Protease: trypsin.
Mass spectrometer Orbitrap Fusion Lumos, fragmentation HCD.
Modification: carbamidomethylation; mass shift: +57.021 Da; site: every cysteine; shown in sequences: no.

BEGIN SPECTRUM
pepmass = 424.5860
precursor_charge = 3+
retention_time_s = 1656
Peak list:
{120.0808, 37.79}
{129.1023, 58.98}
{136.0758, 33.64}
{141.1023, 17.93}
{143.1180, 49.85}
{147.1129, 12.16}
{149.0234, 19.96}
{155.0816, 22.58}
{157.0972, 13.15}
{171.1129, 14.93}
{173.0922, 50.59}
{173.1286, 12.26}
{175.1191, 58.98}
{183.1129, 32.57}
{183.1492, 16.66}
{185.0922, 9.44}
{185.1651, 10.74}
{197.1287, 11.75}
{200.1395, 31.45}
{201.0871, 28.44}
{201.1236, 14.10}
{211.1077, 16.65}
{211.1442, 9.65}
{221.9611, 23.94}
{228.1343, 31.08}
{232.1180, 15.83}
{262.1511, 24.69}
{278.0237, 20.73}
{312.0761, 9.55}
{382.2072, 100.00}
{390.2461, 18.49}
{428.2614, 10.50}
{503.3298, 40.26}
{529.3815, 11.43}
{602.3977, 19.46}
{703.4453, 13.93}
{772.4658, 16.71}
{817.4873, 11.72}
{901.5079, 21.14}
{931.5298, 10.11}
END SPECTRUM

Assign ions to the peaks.
175.1191 = y1 | 200.1395 = a2 | 211.1077 = b2-NH3 | 228.1343 = b2 | 390.2461 = y3 | 503.3298 = y4 | 602.3977 = y5 | 703.4453 = y6 | 817.4873 = y7 | 931.5298 = y8

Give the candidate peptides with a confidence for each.
#1 LNLNNTVLSKR [0.99]

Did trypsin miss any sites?
1, located after K10.

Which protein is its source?
Bifunctional glutamate/proline--tRNA ligase (EPRS1, P07814), residues 426 to 436.